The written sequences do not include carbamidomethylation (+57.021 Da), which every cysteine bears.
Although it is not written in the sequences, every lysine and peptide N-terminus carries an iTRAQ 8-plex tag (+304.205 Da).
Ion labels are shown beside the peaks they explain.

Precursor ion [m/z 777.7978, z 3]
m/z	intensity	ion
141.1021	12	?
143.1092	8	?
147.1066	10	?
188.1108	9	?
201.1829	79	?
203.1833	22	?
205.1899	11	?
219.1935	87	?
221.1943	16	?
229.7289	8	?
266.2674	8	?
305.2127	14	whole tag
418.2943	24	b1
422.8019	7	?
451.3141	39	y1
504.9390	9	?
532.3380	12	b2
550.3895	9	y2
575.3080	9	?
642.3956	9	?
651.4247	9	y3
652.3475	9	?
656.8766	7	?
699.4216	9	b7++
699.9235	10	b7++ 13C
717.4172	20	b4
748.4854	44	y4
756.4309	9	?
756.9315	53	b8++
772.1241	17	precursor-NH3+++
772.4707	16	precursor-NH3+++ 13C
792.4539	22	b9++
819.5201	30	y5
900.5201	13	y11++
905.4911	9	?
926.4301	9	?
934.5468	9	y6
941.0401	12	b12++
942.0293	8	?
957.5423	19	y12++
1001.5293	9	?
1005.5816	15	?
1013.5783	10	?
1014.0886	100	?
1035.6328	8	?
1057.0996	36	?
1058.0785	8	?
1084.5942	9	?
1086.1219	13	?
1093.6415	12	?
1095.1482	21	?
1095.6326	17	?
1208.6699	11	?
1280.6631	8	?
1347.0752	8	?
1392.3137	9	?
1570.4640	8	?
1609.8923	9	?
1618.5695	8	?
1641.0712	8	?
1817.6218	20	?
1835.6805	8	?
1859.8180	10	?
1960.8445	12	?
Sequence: LNGQTFKDAPTVK
How sure: 0.99
Mods: only the fixed ones | Formula: C84[13C]21H175N26[15N]3O29 | Error: -0.4 ppm | Order not fixed by the main ion series: G3-Q4, T5-K7

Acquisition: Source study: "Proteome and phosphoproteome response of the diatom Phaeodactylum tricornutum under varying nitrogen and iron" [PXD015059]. The sample under study is from Phaeodactylum tricornutum. Experimental condition: material: cells; fraction: fraction 2. For these measurements the instrument was LTQ Orbitrap Velos.